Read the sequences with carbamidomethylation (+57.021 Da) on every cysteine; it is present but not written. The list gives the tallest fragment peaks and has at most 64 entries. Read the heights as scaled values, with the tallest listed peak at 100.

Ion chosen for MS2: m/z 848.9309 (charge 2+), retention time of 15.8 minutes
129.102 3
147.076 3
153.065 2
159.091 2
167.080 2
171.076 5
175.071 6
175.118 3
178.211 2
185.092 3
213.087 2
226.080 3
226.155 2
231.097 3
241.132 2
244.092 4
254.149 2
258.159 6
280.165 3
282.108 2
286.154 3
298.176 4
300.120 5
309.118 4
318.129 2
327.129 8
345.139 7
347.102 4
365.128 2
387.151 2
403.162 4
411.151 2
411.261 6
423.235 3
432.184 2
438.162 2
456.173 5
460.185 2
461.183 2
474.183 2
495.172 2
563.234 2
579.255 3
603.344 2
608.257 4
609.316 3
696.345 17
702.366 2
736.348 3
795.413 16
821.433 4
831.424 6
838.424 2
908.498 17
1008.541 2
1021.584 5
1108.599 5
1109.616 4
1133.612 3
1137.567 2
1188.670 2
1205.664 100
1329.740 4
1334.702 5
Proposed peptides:
1) SSSTEPSLLVSWFTR (very high)
Modifications: none
Chemical formula: C76H117N19O25
Calculated mass: 1695.8468 Da
Precursor mass error: +0.3 ppm
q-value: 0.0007
Residues the ladder does not order: S3-T4, F13-T14
Marked peaks:
mz,ion
147.076,a2
159.091,imm. W
167.080,int PS-H2O
175.071,b2
175.118,y1
185.092,int PS
213.087,int TE-H2O
231.097,int TE
244.092,b3-H2O
258.159,y2-H2O
280.165,int PSL-H2O
298.176,int PSL
300.120,int STE-H2O
318.129,int STE
345.139,b4-H2O
411.261,int PSLL
423.235,y3
474.183,b5-H2O
603.344,y10^2+
609.316,y4
696.345,y5
795.413,y6
908.498,y7
1021.584,y8
1108.599,y9
1205.664,y10
1334.702,y11

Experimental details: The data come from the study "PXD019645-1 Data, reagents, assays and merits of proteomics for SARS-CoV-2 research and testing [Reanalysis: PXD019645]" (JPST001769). Protease for the digest: trypsin. Spectrometer: Orbitrap Fusion Lumos.